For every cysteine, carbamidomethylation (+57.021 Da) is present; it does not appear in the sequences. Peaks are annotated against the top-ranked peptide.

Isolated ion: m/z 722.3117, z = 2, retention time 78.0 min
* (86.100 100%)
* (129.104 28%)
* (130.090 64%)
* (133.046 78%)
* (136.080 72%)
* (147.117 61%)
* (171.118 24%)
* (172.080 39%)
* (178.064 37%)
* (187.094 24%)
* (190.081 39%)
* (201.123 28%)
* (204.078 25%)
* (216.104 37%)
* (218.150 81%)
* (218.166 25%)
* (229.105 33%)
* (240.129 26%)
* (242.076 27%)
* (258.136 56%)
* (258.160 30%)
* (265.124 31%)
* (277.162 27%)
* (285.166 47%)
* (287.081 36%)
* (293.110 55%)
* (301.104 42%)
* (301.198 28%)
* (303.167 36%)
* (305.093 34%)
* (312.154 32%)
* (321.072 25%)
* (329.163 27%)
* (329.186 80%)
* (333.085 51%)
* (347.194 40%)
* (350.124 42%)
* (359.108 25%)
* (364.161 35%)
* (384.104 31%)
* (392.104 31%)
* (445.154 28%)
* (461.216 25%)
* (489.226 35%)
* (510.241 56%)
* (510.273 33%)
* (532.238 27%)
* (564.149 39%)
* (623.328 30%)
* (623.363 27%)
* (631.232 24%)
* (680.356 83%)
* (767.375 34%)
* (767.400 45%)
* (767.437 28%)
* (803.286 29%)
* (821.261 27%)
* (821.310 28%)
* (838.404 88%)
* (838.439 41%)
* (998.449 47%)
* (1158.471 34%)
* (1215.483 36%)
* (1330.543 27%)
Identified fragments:
* 218.15 = y2
* 347.19 = y3
* 623.33 = y5
* 680.36 = y6
* 767.40 = y7
* 838.44 = y8
* 998.45 = y9
* 1158.47 = y10
* 1330.54 = y12
* 129.10 = y1-H2O
* 329.19 = y3-H2O
* 803.29 = b8-H2O
* 201.12 = a2
* 333.09 = int N[+0.9840]GC
* 392.10 = int CCA
Leading candidate: LN[+0.9840]GCCASGLYEAK
Probability: 0.99
Modifications: deamidation on N2; Molecular formula: C59H94N16O22S2; Theoretical neutral mass: 1442.6170 Da; Intensity explained: 26%; Bonds covered: 9 of 12; Measured neutral mass: 1442.609 Da

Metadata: The protease used was trypsin.